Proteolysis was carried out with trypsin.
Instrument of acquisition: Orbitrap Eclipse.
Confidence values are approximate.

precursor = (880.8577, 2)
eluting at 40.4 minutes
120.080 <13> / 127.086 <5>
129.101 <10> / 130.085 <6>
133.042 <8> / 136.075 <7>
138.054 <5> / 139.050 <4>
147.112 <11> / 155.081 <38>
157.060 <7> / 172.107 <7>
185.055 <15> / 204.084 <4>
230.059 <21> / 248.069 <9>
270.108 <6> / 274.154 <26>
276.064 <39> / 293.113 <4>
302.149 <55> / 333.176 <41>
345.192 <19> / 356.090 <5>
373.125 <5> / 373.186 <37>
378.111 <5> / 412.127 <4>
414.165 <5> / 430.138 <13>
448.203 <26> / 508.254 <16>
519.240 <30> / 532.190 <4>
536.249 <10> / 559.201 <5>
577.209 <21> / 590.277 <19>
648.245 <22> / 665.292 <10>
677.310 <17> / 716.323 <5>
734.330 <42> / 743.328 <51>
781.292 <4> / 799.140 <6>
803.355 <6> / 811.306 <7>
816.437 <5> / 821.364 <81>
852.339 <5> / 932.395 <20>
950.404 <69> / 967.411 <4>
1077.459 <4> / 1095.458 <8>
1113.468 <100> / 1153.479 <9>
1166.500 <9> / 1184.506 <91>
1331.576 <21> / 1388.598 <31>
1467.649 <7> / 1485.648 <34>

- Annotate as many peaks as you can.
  {"y1 +K": 147.112, "y3 +GE": 333.176, "y4 +D": 448.203, "y5 +A": 519.240, "y6 +A": 590.277, "y7 +S": 677.310, "y8 +G": 734.330, "y9 +S": 821.364, "y10 +E": 950.404, "y11 +Y": 1113.468, "y12 +A": 1184.506, "y13 +F": 1331.576, "y14 +G": 1388.598, "y15 +P": 1485.648, "y15^2": 743.328, "b2 +C[Carbamidomethyl]D": 276.064, "b4 +PG": 430.138, "b5 +F": 577.209, "b6 +A": 648.245, "b7 +Y": 811.306, "y1-H2O": 129.101, "y1-NH3": 130.085, "y8-H2O": 716.323, "y9-H2O": 803.355, "y10-H2O": 932.395, "y11-H2O": 1095.458, "y12-H2O": 1166.500, "y15-H2O": 1467.649, "b4-H2O": 412.127, "b5-H2O": 559.201, "a1": 133.042, "a2": 248.069, "int PG-CO": 127.086, "int PG": 155.081, "int DPG": 270.108, "int YE": 293.113, "int PGF": 302.149, "int PGFA": 373.186, "int PGFAY": 536.249, "int PGFAYE": 665.292, "F immonium": 120.080, "Y immonium": 136.075}

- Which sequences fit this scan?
  C[Carbamidomethyl]DPGFAYESGSAADGEK
Chance of being right: 99%